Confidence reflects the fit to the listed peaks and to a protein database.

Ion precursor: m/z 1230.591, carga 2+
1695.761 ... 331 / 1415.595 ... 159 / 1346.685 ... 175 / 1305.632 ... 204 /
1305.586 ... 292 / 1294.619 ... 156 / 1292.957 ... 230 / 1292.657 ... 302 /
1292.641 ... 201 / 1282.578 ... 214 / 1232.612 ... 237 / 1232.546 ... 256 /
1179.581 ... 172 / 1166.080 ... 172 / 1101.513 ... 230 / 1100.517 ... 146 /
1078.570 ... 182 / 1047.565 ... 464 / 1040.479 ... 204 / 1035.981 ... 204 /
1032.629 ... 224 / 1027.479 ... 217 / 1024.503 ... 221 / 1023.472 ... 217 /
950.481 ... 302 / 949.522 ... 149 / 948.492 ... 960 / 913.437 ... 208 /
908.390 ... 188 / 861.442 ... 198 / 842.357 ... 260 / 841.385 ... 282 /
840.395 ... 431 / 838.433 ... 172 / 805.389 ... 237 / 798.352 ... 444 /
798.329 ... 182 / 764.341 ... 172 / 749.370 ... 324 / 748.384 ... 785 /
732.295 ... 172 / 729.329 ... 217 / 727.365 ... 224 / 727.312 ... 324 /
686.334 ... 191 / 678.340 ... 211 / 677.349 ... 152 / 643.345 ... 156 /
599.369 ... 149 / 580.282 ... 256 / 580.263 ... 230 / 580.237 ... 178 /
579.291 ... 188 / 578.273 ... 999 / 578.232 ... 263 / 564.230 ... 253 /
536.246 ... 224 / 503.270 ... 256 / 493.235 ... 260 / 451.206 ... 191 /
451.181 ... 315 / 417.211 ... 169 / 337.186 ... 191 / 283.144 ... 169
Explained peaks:
y5: 578.27
y6: 677.35
y7: 748.38
y9: 948.49
y10: 1047.57
y12: 1292.64
y18++: 1035.98
y19++: 1100.52
b5: 727.31
b6: 840.40
b8: 1040.48
b10: 1282.58
y18-NH3++: 1027.48
b14-NH3: 1695.76
Proposed sequence: FIEC[+71.0371]YIAEQNMVSIAVGC[+71.0371]ATR, probability 0.99
Elemental formula: C106H170N28O33S3
Monoisotopic mass: 2459.1647 Da
Protein: Transketolase (TKT, P29401)
Taxon: Homo sapiens
Stretches of unproven order: F1-I2, C4-Y5, A7-E8, S13-I14, G17-R21

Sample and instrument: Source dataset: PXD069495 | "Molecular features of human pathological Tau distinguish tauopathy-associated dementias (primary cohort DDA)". Source species: Homo sapiens. Recorded for this sample: material: cerebral cortex; clinical group: chronic traumatic encephalopathy; extract: sarkosyl-insoluble fraction. The proteins were cleaved with trypsin. These spectra were measured on timsTOF Pro.